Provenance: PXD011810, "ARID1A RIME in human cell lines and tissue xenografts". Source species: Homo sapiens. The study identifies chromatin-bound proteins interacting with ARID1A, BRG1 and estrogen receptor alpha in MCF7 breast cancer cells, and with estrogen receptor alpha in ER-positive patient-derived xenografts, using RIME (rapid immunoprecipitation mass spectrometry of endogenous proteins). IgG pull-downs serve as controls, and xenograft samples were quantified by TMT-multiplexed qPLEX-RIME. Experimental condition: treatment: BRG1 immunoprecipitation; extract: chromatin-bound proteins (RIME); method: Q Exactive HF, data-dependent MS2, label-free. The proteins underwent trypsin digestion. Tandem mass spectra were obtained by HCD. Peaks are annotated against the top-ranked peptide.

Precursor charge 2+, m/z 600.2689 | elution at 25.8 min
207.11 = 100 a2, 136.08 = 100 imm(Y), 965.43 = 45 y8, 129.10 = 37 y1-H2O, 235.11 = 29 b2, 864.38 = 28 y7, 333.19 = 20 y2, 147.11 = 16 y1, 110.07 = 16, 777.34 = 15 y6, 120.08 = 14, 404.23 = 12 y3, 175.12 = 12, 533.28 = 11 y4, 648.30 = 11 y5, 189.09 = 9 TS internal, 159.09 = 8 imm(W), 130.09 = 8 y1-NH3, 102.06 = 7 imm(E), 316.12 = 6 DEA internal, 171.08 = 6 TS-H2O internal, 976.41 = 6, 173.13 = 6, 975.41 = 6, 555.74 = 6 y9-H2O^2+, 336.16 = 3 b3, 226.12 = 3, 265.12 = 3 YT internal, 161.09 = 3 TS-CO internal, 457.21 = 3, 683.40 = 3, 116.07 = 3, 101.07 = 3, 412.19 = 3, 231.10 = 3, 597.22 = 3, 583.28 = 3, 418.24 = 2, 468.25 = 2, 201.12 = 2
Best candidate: AYTSEDEAWK
Conf.: near certain
Lower-ranked matches: nothing close
Mods: none; Molecular formula: C53H74N12O20; Intensity explained: 84%; Neutral mass: 1198.523 Da